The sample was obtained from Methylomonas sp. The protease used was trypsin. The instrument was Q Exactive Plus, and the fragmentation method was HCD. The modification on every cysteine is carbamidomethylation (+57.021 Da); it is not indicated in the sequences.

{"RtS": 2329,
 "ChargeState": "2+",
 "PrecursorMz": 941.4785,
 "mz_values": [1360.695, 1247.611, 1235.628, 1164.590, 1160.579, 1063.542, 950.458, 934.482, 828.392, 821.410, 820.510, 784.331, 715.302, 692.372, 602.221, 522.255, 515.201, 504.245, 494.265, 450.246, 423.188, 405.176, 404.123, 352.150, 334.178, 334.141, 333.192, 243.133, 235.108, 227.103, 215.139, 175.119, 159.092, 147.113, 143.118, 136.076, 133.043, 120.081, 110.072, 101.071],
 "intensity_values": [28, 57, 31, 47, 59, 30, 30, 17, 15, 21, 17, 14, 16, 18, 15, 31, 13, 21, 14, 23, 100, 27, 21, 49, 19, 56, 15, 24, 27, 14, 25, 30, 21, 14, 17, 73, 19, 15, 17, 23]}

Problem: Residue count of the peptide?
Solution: It has 17 residues.

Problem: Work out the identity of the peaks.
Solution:
| m/z | ion |
|---|---|
| 147.11 | y1 |
| 333.19 | y2 |
| 934.48 | y8 |
| 1160.58 | y10 |
| 1247.61 | y11 |
| 1360.70 | y12 |
| 352.15 | b3 |
| 423.19 | b4 |
| 522.26 | b5 |
| 334.14 | b3-H2O |
| 405.18 | b4-H2O |
| 504.25 | b5-H2O |
| 494.27 | a5 |
| 227.10 | internal PE |
| 235.11 | internal YA |
| 334.18 | internal YAV |
| 602.22 | internal PEGCAS |
| 133.04 | immonium C(cam) |
| 136.08 | immonium Y |
| 159.09 | immonium W |

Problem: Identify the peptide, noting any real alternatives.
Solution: STYAVISPEGCASILWK [confident]

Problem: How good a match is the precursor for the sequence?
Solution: Error +4.4 ppm vs. calculated m/z 941.4744.